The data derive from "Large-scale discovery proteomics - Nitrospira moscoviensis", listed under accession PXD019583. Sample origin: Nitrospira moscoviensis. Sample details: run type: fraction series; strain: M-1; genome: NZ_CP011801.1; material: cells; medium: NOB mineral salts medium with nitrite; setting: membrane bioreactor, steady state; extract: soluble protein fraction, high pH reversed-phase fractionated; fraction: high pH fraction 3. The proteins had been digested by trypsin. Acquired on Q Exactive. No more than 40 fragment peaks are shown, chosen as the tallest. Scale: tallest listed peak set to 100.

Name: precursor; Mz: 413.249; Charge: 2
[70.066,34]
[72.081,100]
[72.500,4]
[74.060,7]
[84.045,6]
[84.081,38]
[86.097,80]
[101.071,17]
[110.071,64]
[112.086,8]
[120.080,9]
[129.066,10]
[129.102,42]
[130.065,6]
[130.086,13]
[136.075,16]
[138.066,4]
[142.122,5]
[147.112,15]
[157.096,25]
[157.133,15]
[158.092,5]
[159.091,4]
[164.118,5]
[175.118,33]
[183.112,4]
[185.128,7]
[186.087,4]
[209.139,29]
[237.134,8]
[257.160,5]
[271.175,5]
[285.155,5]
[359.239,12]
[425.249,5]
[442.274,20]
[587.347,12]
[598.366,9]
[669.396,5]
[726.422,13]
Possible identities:
#1 VGAGVGPIR | 99%
Backbone bonds with an ion: 6 of 8; Observed mass: 824.483 Da
Interpreted peaks:
[70.066,34] "immonium P"
[72.081,100] "immonium V"
[72.500,4] "?"
[74.060,7] "?"
[84.045,6] "?"
[84.081,38] "?"
[86.097,80] "immonium L/I"
[101.071,17] "int(GA-CO)"
[110.071,64] "?"
[112.086,8] "immonium R-NH3"
[120.080,9] "?"
[129.066,10] "int(GA)"
[129.102,42] "a2"
[130.065,6] "?"
[130.086,13] "?"
[136.075,16] "?"
[138.066,4] "?"
[142.122,5] "?"
[147.112,15] "?"
[157.096,25] "b2"
[157.133,15] "?"
[158.092,5] "y1-NH3"
[159.091,4] "?"
[164.118,5] "?"
[175.118,33] "y1"
[183.112,4] "?"
[185.128,7] "?"
[186.087,4] "int(GAG)"
[209.139,29] "?"
[237.134,8] "?"
[257.160,5] "a4"
[271.175,5] "y5 2+"
[285.155,5] "b4"
[359.239,12] "?"
[425.249,5] "y4-NH3"
[442.274,20] "y4"
[587.347,12] "?"
[598.366,9] "y6"
[669.396,5] "y7"
[726.422,13] "y8"